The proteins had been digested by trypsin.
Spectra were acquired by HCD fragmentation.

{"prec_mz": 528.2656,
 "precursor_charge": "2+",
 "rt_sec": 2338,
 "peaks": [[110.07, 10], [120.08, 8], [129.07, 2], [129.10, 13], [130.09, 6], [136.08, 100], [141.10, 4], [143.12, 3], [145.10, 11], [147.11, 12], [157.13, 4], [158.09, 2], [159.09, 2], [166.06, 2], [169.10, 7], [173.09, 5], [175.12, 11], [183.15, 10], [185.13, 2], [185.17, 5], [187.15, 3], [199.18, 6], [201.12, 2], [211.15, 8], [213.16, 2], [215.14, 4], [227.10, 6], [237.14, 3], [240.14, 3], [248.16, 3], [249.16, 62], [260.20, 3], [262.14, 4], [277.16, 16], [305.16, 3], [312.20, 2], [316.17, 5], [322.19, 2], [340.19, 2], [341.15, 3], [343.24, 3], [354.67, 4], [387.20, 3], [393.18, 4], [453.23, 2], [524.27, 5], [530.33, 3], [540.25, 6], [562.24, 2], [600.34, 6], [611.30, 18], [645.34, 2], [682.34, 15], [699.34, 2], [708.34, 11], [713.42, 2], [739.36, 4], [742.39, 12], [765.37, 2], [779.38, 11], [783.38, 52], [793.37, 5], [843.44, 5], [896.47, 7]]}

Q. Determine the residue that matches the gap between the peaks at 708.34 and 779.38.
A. The separation is 71.04, consistent with alanine (A) at residue mass 71.04.

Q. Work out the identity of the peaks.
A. 147.11 is y_1, 262.14 is y_2, 393.18 is y_3, 540.25 is y_4, 708.34 is y_6, 354.67 is y_6^2+, 779.38 is y_7, 277.16 is b_2, 129.10 is y_1-H2O, 130.09 is y_1-NH3, 249.16 is a_2, 141.10 is int. AP-CO, 157.13 is int. IA-CO, 169.10 is int. AP, 185.13 is int. IA, 240.14 is int. APA, 316.17 is int. PAF, 387.20 is int. APAF, 562.24 is int. PAFMD, 120.08 is F immonium, 136.08 is Y immonium

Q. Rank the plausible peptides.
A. YIAPAFMDK [very strong, 99%]